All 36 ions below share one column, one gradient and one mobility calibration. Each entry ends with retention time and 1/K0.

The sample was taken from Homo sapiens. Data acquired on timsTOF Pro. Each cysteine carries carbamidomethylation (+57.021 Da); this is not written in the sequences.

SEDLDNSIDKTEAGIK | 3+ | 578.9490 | 41.3 min | 0.845
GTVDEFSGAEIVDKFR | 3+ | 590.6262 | 67.1 min | 0.875
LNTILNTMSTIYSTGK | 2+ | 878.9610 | 78.7 min | 1.129
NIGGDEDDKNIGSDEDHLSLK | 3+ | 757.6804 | 41.4 min | 0.959
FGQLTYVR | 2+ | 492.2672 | 43.0 min | 0.861
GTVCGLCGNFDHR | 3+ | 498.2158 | 35.2 min | 0.796
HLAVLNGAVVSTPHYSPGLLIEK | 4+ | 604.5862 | 68.2 min | 0.914
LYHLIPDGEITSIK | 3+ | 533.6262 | 64.0 min | 0.800
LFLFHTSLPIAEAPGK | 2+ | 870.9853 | 77.3 min | 1.126
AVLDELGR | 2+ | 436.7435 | 42.7 min | 0.800
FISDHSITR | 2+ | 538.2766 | 27.8 min | 0.883
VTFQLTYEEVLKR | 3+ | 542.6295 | 65.9 min | 0.817
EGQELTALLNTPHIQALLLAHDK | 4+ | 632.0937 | 85.3 min | 0.907
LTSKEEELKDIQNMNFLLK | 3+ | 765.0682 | 68.9 min | 1.048
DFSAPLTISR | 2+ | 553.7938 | 58.4 min | 0.865
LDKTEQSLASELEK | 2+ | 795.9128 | 45.2 min | 1.077
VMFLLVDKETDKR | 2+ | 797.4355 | 48.9 min | 1.063
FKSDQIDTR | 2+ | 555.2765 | 19.8 min | 0.888
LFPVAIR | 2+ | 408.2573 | 55.1 min | 0.770
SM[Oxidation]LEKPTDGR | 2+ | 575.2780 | 14.9 min | 0.910
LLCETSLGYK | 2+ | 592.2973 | 44.8 min | 0.920
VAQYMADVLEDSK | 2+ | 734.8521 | 57.1 min | 1.017
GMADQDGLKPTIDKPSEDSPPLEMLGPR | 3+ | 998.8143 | 65.7 min | 1.051
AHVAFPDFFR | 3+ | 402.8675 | 65.5 min | 0.760
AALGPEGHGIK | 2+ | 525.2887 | 22.1 min | 0.870
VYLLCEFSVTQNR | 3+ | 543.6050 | 73.1 min | 0.811
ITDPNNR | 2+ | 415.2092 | 2.1 min | 0.758
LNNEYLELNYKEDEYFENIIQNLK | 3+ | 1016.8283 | 100.1 min | 1.065
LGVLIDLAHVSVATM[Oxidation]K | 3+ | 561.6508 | 73.8 min | 0.842
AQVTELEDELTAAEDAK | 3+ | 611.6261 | 67.8 min | 0.869
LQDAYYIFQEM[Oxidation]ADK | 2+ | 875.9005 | 64.0 min | 1.091
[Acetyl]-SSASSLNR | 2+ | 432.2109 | 0.9 min | 0.773
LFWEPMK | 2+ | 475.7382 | 61.3 min | 0.808
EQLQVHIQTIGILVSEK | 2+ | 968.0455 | 72.6 min | 1.185
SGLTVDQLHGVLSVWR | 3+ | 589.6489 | 78.3 min | 0.836
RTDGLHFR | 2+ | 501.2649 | 17.1 min | 0.867